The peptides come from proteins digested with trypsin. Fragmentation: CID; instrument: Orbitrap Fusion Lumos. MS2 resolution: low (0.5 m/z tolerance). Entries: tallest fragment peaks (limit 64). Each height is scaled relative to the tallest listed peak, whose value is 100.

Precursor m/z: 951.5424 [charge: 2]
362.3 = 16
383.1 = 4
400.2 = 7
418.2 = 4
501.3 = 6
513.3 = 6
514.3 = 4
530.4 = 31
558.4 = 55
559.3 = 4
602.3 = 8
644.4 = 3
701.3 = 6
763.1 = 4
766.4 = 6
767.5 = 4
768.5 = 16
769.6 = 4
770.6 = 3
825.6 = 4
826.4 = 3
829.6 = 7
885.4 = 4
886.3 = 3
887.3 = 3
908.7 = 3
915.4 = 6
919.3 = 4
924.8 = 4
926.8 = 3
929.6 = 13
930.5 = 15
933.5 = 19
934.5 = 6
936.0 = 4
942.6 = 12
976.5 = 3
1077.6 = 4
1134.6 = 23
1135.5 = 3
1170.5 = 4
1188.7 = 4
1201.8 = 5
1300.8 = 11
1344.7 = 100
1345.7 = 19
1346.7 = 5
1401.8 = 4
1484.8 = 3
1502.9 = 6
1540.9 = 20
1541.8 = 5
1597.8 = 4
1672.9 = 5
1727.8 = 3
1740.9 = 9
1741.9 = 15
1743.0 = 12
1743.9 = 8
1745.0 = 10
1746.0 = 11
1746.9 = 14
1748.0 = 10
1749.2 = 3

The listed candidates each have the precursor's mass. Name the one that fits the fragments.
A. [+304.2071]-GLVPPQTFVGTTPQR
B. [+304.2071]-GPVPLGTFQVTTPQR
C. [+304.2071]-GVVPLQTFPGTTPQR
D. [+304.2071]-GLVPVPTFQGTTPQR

B - [+304.2071]-GPVPLGTFQVTTPQR. Ion types: b and y; matched: 12 for A, 21 for B, 10 for C and 11 for D.

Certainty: 0.99
Ions assigned: 400.2 -> y3, 501.3 -> y4, 602.3 -> y5, 701.3 -> y6, 829.6 -> y7, 976.5 -> y8, 1077.6 -> y9, 1134.6 -> y10, 1344.7 -> y12, 1540.9 -> y14, 362.3 -> b1, 558.4 -> b3, 768.5 -> b5, 825.6 -> b6, 1201.8 -> b9, 1300.8 -> b10, 1401.8 -> b11, 1502.9 -> b12, 383.1 -> y3-NH3, 908.7 -> b7-H2O, 1484.8 -> b12-H2O, 530.4 -> a3, 942.6 -> precursor-H2O 2+, 559.3 -> b3 isotope, 769.6 -> b5 isotope, 1135.5 -> y10 isotope, 1345.7 -> y12 isotope, 1541.8 -> y14 isotope